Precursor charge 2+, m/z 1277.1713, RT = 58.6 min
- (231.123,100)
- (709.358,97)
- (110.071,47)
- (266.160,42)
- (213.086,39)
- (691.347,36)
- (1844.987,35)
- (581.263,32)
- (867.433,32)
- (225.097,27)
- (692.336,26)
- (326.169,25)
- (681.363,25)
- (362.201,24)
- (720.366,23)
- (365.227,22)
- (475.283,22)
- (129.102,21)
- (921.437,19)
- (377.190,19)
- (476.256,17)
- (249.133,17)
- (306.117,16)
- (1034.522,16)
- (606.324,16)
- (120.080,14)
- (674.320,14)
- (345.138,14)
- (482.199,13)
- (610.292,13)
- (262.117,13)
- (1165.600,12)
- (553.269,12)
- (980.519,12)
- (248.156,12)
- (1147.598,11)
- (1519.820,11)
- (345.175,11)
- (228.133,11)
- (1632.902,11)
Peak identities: 248.156 y_2 | 362.201 y_3 | 475.283 y_4 | 606.324 y_5 | 720.366 y_6 | 867.433 y_7 | 980.519 y_8 | 1165.600 y_10 | 1519.820 y_13 | 1632.902 y_14 | 1844.987 y_16 | 266.160 b_2 | 610.292 b_5 | 709.358 b_6 | 921.437 b_8 | 1034.522 b_9 | 1147.598 b_10 | 129.102 y_1-H2O | 345.175 y_3-NH3 | 249.133 b_2-NH3 | 691.347 b_6-H2O | 692.336 b_6-NH3 | 681.363 a_6 | 213.086 int(PD) | 225.097 int(HS) | 228.133 int(QV) | 262.117 int(FN) | 326.169 int(PDI) | 345.138 int(SEQ) | 482.199 int(HSEQ) | 110.071 imm H | 120.080 imm F
Rank 1: KHSEQVPDILQLNAIFNMLNTK (prob. 99%)
Mods: none | Formula: C113H185N31O34S | Cleavages seen: 14 of 21 | Source protein: Caspase-1 (CASP1, P29466) | Position in protein: 247-268 | Taxon: Homo sapiens | Measured neutral mass: 2552.328 Da

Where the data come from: Source organism: Homo sapiens. Enzymatic digestion was performed using trypsin. Tandem mass spectra were obtained by HCD.